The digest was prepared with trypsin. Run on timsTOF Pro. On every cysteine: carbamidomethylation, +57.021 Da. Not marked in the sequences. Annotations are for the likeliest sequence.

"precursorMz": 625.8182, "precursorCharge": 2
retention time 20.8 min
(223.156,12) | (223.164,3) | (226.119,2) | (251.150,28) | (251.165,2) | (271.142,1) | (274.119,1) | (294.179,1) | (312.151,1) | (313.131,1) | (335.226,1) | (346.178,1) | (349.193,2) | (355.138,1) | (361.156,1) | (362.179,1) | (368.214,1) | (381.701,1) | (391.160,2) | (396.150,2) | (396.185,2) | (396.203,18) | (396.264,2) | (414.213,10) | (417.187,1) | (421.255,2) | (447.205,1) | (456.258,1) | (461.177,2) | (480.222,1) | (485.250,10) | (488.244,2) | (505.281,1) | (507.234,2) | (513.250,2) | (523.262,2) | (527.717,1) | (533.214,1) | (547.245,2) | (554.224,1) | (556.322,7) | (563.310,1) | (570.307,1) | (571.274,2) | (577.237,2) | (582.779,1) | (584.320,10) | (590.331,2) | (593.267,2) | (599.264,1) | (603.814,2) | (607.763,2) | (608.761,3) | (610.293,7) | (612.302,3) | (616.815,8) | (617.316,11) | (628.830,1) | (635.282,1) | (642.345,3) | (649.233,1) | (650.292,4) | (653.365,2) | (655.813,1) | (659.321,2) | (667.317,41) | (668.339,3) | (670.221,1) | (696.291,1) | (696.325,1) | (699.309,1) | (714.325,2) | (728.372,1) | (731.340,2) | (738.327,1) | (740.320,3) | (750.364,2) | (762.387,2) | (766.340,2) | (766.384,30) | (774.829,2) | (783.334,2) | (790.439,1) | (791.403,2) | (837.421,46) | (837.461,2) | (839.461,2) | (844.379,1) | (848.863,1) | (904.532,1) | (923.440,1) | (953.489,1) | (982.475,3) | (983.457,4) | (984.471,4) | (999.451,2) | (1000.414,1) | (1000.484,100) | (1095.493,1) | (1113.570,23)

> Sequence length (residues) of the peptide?
The peptide has 11 residues.

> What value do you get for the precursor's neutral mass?
It comes to 1249.622 Da, via (m/z − 1.00728) × 2.

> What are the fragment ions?
223.156: a2
251.150: b2
396.203: b3-H2O
414.213: b3
485.250: b4
523.262: y4
556.322: a5
584.320: b5
593.267: y5-NH3
610.293: y5
616.815: prec-H2O 2+
617.316: prec-H2O 2+ isotope
650.292: y6-NH3
667.317: y6
728.372: b7
766.384: y7
837.421: y8
982.475: y9-H2O
983.457: y9-NH3
1000.484: y9
1113.570: y10

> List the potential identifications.
HLYAVGSYGQR
Estimated confidence: 99%
Alternative assignments: none